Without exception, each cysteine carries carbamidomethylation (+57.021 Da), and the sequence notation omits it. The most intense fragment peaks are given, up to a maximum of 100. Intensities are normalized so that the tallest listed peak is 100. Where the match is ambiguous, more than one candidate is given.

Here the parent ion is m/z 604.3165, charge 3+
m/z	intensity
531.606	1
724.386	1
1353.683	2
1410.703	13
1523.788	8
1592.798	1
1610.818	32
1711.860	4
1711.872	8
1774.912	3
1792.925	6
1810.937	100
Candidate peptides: no peptide assigned
Precursor neutral mass: 1809.928 Da

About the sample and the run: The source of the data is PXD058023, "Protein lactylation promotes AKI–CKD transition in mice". The sample was taken from Mus musculus. Conditions of this sample: material: kidney. Proteolysis: trypsin. Instrument used: timsTOF Pro. The peak lists were processed by MaxQuant, which moves fragments of known charge to their 1+ m/z.